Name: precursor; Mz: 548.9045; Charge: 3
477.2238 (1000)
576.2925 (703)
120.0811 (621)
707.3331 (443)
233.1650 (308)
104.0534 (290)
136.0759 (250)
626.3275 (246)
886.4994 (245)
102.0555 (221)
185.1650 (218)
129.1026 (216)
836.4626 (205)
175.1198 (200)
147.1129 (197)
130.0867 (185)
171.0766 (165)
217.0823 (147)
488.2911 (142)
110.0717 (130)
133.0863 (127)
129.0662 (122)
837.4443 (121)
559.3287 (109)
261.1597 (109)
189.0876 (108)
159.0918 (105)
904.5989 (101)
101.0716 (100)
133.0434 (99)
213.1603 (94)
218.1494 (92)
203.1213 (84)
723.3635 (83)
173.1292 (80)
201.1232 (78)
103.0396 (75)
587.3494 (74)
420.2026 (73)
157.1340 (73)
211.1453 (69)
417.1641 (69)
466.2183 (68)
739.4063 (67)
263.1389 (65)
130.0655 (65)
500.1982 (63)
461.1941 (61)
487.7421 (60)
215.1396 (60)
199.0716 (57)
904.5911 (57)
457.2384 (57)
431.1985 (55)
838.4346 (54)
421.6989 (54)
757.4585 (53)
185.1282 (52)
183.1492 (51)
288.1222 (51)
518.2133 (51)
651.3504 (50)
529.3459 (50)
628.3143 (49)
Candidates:
1) TDAETFGSEMVGNMR - secure
Mods: none
Mass error: -0.2 ppm
Intensity explained: 43%
Bond coverage: 9 of 14
Protein match: Uncharacterized protein (Tb11.03.0530, Q387J6)
Location: 249-263
Protein's organism: Trypanosoma brucei
Fragment matches:
477.2238 (1000) y4
576.2925 (703) y5
120.0811 (621) Imm-F
707.3331 (443) y6
233.1650 (308) ?
104.0534 (290) Imm-M
136.0759 (250) ?
626.3275 (246) ?
886.4994 (245) ?
102.0555 (221) Imm-E
185.1650 (218) ?
129.1026 (216) ?
836.4626 (205) ?
175.1198 (200) y1
147.1129 (197) ?
130.0867 (185) ?
171.0766 (165) ?
217.0823 (147) b2
488.2911 (142) ?
110.0717 (130) ?
133.0863 (127) ?
129.0662 (122) ?
837.4443 (121) ?
559.3287 (109) ?
261.1597 (109) ?
189.0876 (108) a2
159.0918 (105) ?
904.5989 (101) ?
101.0716 (100) ?
133.0434 (99) ?
213.1603 (94) ?
218.1494 (92) ?
203.1213 (84) ?
723.3635 (83) ?
173.1292 (80) ?
201.1232 (78) ?
103.0396 (75) ?
587.3494 (74) ?
420.2026 (73) y3
157.1340 (73) ?
211.1453 (69) ?
417.1641 (69) b4
466.2183 (68) ?
739.4063 (67) ?
263.1389 (65) ?
130.0655 (65) ?
500.1982 (63) b5-H2O
461.1941 (61) ?
487.7421 (60) ?
215.1396 (60) ?
199.0716 (57) b2-H2O
904.5911 (57) ?
457.2384 (57) ?
431.1985 (55) ?
838.4346 (54) ?
421.6989 (54) ?
757.4585 (53) ?
185.1282 (52) ?
183.1492 (51) ?
288.1222 (51) b3
518.2133 (51) b5
651.3504 (50) ?
529.3459 (50) ?
628.3143 (49) ?

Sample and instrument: Sample origin: Trypanosoma brucei. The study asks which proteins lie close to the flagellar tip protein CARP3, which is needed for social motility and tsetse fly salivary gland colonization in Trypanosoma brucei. Sample conditions: material: cells; time: bloodstream form. Enzymatic digestion was performed using trypsin. MS used: Q Exactive. Note that fragments of known charge are reported as if singly charged.